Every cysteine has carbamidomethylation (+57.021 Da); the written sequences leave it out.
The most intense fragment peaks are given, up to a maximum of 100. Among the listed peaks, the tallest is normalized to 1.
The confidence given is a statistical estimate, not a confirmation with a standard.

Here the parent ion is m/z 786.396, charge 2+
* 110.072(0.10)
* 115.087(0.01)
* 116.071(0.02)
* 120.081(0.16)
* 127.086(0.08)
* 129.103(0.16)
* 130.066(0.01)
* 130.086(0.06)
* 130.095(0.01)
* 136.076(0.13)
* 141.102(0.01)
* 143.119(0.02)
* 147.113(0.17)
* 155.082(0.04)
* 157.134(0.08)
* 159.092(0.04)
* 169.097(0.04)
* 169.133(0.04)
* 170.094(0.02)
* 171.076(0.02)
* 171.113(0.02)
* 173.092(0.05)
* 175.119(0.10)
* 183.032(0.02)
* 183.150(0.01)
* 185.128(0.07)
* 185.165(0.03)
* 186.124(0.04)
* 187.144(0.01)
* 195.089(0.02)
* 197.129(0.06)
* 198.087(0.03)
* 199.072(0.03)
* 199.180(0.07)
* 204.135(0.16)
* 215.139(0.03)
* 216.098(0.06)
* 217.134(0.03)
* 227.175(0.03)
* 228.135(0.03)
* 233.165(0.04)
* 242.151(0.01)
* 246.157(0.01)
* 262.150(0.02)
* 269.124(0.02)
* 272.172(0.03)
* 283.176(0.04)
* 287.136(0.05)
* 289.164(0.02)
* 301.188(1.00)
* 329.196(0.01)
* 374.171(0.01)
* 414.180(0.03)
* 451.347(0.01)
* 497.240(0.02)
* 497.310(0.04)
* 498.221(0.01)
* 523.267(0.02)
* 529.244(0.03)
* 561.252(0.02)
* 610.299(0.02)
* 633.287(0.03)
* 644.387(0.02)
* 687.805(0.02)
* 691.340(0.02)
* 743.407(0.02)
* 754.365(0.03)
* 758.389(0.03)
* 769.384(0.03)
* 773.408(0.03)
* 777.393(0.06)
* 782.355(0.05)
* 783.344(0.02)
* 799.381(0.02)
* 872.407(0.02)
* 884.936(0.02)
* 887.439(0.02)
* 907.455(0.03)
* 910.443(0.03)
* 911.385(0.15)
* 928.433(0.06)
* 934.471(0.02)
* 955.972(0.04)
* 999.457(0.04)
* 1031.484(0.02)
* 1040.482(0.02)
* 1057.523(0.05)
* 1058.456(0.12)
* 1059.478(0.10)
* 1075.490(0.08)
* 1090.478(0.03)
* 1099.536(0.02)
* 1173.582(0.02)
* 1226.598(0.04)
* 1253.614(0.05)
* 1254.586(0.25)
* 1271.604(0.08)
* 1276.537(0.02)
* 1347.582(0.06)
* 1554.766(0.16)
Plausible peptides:
* QSALDFHEFPVPGK [almost certain]
Theoretical neutral mass: 1570.7780 Da
Cleavages seen: 8 of 13
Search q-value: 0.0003
Measured neutral mass: 1570.777 Da
Peak identities: {"y3": 301.188, "b11-NH3": 1254.586, "y1": 147.113, "y2": 204.135, "imm(F)": 120.081, "y1-H2O": 129.103, "b8-NH3": 911.385, "b9-NH3": 1058.456, "imm(H)": 110.072, "b11": 1271.604, "internal AL-CO": 157.134, "b9": 1075.490, "internal PG-CO": 127.086, "internal AL": 185.128, "y1-NH3": 130.086, "internal PV": 197.129, "b8": 928.433, "b2": 216.098, "parent-H2O²⁺": 777.393, "b11-H2O": 1253.614, "b3": 287.136, "b7-NH3": 782.355, "y5": 497.310, "y2-H2O": 186.124, "internal PG": 155.082, "y3-H2O": 283.176, "internal PV-CO": 169.133, "y7": 773.408, "b9-H2O²⁺": 529.244, "b2-NH3": 199.072, "internal FHE": 414.180, "b2-H2O": 198.087, "b5-H2O": 497.240, "b7": 799.381, "b3-H2O": 269.124, "y6": 644.387, "b5-NH3": 498.221, "internal EFP": 374.171}

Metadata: Organism: Enterobacter cloacae. Conditions of this sample: strain: ATCC 23355; material: cell lysate; extract: streptavidin enrichment of click-labelled proteins. Digestion of the proteins employed trypsin. Run on Q Exactive Plus. Processing: isotope clusters collapsed and converted to charge 1; other peaks left as measured.